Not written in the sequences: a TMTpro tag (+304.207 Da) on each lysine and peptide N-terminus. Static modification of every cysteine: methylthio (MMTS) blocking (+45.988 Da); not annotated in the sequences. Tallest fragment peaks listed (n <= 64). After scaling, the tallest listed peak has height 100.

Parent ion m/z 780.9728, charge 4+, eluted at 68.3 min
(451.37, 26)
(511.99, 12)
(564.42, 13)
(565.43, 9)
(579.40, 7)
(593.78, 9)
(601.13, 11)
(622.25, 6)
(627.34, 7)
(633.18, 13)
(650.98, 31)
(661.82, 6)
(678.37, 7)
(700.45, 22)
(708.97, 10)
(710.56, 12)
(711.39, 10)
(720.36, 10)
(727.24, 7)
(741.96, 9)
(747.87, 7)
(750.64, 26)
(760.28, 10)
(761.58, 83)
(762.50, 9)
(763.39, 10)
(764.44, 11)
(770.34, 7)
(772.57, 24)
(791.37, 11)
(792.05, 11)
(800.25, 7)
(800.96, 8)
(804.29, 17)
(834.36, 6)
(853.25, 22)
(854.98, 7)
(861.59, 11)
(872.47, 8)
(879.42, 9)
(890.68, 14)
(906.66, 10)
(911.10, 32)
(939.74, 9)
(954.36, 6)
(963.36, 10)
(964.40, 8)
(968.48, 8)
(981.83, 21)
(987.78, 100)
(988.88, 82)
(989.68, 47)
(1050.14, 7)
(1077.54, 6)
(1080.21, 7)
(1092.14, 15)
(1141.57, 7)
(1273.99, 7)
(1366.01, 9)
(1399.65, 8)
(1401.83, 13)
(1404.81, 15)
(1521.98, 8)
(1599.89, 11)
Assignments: {"y1": 451.37, "y2": 564.42, "y4": 750.64, "y5": 879.42, "y8": 1521.98, "y8++": 761.58, "y11++": 911.10, "y12++": 968.48, "y13++": 1050.14, "y16+++": 906.66, "b4++": 511.99, "b5++": 593.78, "b6++": 650.98, "b7": 1399.65, "b9": 1599.89, "b9++": 800.96, "b11+++": 710.56, "b8-H2O++": 741.96, "b7++ or y13+++": 700.45, "b13+++ or b9-H2O++": 791.37, "y10++ or y5-H2O": 861.59}
Proposed peptide: VKGEYDVTVPKLEGELK [confident, 99%]
Mods: only the fixed ones
Elemental formula: C118[13C]28H242N24[15N]8O40
Intensity explained: 37%
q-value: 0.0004
Protein: Neuroblast differentiation-associated protein AHNAK (AHNAK, Q09666)
Position in protein: 711-727
Protein's organism: Homo sapiens
Stretches of unproven order: K2-E4, T8-V9, P10-K11, G14-E15

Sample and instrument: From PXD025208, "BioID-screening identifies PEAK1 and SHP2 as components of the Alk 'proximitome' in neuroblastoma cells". The sample was prepared from Homo sapiens. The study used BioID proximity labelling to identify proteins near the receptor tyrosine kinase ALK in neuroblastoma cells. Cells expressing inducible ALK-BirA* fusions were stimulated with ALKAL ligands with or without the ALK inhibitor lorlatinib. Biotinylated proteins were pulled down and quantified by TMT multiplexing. The sample: strain: neuroblastoma cell line expressing inducible ALK-BirA*; material: cells; extract: streptavidin pull-down of biotinylated proteins. The protease used was trypsin. Mass spectrometer Orbitrap Fusion Lumos, fragmentation CID. Fragment m/z values are accurate only to about 0.5.